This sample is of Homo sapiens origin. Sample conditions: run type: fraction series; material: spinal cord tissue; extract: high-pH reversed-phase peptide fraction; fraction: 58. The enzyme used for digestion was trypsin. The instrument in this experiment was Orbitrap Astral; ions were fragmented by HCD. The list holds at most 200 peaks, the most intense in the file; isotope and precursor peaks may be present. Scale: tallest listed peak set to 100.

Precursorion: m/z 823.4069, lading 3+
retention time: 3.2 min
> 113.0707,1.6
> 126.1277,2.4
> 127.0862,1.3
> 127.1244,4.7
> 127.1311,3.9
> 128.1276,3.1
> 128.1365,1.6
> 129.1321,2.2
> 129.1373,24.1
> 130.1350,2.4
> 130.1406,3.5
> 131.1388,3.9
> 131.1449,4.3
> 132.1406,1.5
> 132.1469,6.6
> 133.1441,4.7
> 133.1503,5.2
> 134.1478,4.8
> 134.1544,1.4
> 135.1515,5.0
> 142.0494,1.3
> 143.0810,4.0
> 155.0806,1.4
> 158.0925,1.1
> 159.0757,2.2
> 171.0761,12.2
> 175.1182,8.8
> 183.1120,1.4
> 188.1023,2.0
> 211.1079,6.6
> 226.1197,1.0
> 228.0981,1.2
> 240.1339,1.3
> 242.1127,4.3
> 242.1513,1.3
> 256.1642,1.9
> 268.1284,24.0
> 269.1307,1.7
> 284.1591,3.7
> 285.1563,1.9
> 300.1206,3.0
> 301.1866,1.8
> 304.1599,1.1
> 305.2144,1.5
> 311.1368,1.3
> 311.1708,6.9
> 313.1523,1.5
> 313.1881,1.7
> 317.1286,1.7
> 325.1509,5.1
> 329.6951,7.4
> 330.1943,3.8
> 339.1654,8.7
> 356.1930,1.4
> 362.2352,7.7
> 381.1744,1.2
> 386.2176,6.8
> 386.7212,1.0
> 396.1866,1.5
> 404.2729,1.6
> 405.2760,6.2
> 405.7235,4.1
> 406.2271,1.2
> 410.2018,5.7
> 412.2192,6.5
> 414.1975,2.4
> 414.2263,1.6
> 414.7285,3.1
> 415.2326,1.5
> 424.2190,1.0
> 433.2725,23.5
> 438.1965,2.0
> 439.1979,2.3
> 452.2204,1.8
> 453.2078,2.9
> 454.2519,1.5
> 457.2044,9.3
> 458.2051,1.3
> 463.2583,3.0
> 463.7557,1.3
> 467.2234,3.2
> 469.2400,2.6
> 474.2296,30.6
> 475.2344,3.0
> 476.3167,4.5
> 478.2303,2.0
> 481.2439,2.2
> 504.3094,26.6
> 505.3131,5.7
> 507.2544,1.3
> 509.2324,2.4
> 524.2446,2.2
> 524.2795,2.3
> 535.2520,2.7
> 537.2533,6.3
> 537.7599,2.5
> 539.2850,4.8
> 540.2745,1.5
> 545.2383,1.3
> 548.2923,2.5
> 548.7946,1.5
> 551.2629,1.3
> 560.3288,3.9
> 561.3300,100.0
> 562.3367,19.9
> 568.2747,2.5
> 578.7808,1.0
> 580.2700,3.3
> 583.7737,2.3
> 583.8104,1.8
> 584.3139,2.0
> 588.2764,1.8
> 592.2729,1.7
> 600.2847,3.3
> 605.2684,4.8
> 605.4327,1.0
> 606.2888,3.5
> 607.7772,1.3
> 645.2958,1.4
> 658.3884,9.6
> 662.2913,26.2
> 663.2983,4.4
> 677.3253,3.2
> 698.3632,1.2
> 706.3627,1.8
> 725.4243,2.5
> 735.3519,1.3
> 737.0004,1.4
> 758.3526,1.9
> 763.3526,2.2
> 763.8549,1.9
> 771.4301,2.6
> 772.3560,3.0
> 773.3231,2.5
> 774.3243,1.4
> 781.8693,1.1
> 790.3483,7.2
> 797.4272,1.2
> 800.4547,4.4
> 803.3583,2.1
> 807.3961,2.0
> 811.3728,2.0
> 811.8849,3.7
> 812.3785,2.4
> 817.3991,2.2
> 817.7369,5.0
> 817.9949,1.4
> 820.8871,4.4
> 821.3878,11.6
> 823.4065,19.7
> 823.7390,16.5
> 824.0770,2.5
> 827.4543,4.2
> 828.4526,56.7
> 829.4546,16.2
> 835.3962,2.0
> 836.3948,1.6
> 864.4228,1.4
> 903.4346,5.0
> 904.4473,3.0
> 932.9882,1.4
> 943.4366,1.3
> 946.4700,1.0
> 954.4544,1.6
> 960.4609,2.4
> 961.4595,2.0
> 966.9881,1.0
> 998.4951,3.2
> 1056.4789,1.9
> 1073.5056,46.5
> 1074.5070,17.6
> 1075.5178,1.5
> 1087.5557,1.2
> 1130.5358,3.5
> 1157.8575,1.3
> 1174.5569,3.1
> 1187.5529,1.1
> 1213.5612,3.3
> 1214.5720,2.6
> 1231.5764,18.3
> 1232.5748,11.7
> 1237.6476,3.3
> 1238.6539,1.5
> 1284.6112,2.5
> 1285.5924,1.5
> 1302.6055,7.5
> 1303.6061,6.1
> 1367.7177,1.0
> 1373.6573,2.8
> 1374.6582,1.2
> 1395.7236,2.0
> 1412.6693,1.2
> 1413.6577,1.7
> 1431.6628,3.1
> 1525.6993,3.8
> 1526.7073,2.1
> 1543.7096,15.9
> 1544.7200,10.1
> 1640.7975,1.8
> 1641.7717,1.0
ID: [TMTpro]-GAAGPP[Oxidation]GPP[Oxidation]GAAGTP[Oxidation]GLQGMP[Oxidation]GER, likely
Fragment annotation: 175.1182 y1, 304.1599 y2, 474.2296 y4, 605.2684 y5, 662.2913 y6, 790.3483 y7, 903.4346 y8, 452.2204 y8++, 960.4609 y9, 1073.5056 y10, 537.2533 y10++, 1174.5569 y11, 1231.5764 y12, 1302.6055 y13, 1373.6573 y14, 1543.7096 y16, 772.3560 y16++, 820.8871 y17++, 954.4544 y20++, 362.2352 b1, 433.2725 b2, 504.3094 b3, 561.3300 b4, 658.3884 b5, 771.4301 b6, 828.4526 b7, 1237.6476 b12, 1395.7236 b14, 158.0925 y1-NH3, 457.2044 y4-NH3, 773.3231 y7-NH3, 943.4366 y9-NH3, 1056.4789 y10-NH3, 578.7808 y11-H2O++, 1213.5612 y12-H2O, 607.7772 y12-NH3++, 1284.6112 y13-H2O, 1285.5924 y13-NH3, 1412.6693 y15-H2O, 1413.6577 y15-NH3, 1525.6993 y16-H2O, 763.3526 y16-H2O++, 811.8849 y17-H2O++, 405.2760 a2, 476.3167 a3, 800.4547 a7, 1367.7177 a14, 817.3991 p-H2O+++, 817.7369 p-NH3+++, 823.4065 p+++, 127.0862 internal-GP-CO, 143.0810 internal-AA, 155.0806 internal-GP, 159.0757 internal-GT, 171.0761 internal-P[Oxidation]G, 183.1120 internal-PP[Oxidation]-CO, 211.1079 internal-PP[Oxidation], 226.1197 internal-AGP, 242.1127 internal-P[Oxidation]GA, 242.1513 internal-LQ, 268.1284 internal-GPP[Oxidation], 284.1591 internal-P[Oxidation]GL, 300.1206 internal-P[Oxidation]GE, 313.1523 internal-P[Oxidation]GAA, 317.1286 internal-QGM, 325.1509 internal-GPP[Oxidation]G, 339.1654 internal-AGPP[Oxidation], 356.1930 internal-GLQG, 381.1744 internal-P[Oxidation]GPP[Oxidation], 410.2018 internal-PP[Oxidation]GAA, 412.2192 internal-P[Oxidation]GLQ, 438.1965 internal-P[Oxidation]GPP[Oxidation]G, 467.2234 internal-PP[Oxidation]GAAG, 469.2400 internal-P[Oxidation]GLQG, 478.2303 internal-PP[Oxidation]GPP[Oxidation], 509.2324 internal-P[Oxidation]GPP[Oxidation]GA, 535.2520 internal-PP[Oxidation]GPP[Oxidation]G, 305.2144 intact tag, 126.1277 tag reporter, 127.1244 tag reporter, 127.1311 tag reporter, 128.1276 tag reporter, 128.1365 tag reporter, 129.1321 tag reporter, 129.1373 tag reporter, 130.1350 tag reporter, 130.1406 tag reporter, 131.1388 tag reporter, 131.1449 tag reporter, 132.1406 tag reporter, 132.1469 tag reporter, 133.1441 tag reporter, 133.1503 tag reporter, 134.1478 tag reporter, 134.1544 tag reporter, 135.1515 tag reporter, 269.1307 internal-GPP[Oxidation] isotope, 458.2051 y4-NH3 isotope, 475.2344 y4 isotope, 505.3131 b3 isotope, 537.7599 y10++ isotope, 562.3367 b4 isotope, 663.2983 y6 isotope, 763.8549 y16-H2O++ isotope, 774.3243 y7-NH3 isotope, 823.7390 p+++ isotope, 824.0770 p+++ 2nd isotope, 829.4546 b7 isotope, 961.4595 y9 isotope, 1074.5070 y10 isotope, 1075.5178 y10 2nd isotope, 1214.5720 y12-H2O isotope, 1232.5748 y12 isotope, 1238.6539 b12 isotope, 1303.6061 y13 isotope, 1374.6582 y14 isotope, 1526.7073 y16-H2O isotope, 1544.7200 y16 isotope